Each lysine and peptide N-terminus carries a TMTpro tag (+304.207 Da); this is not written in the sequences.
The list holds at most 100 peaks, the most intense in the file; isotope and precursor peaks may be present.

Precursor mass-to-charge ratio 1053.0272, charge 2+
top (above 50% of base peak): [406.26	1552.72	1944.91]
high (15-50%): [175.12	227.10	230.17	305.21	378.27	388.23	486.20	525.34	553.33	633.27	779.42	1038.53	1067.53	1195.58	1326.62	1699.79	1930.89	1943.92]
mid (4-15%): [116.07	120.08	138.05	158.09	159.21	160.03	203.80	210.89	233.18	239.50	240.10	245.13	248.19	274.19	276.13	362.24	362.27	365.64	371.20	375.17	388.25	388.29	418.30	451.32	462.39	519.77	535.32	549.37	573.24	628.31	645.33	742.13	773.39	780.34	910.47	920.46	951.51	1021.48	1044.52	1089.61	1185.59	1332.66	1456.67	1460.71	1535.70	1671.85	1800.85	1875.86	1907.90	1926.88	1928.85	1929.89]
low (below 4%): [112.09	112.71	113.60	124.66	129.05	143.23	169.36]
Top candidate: TFPEMQFFQQENVR - 0.99
Mods: only the fixed ones; Molecular formula: C89[13C]7H142N22[15N]2O27S; Theoretical neutral mass: 2104.0373 Da; Mass error: +1.2 ppm; Matched intensity: 62%; Backbone bonds with an ion: 11 of 13; Order not shown by the fragments: P3-E4, Q10-E11
Fragment ions:
- 112.09: immonium R-NH3
- 120.08: immonium F
- 158.09: y1-NH3
- 175.12: y1
- 227.10: int. PE
- 245.13: int. FP
- 274.19: y2
- 276.13: int. QF
- 305.21: tag ion
- 371.20: y3-NH3
- 378.27: a1
- 388.23: y3
- 406.26: b1
- 486.20: int. PEMQ
- 525.34: a2
- 535.32: b2-H2O
- 553.33: b2
- 633.27: int. PEMQF
- 645.33: y5
- 773.39: y6
- 779.42: b4
- 780.34: int. PEMQFF
- 910.47: b5
- 920.46: y7
- 1038.53: b6
- 1044.52: precursor-NH3++
- 1067.53: y8
- 1185.59: b7
- 1195.58: y9
- 1326.62: y10
- 1332.66: b8
- 1460.71: b9
- 1535.70: y12-NH3
- 1552.72: y12
- 1699.79: y13

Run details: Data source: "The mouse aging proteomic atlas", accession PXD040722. The sample was taken from Mus musculus. Sample conditions: strain: C57BL/6J; genotype: wild type; mixed in run: ages 6, 15, 24 and 30 months. Proteolysis was carried out with trypsin. Acquisition was done on Orbitrap Fusion Lumos.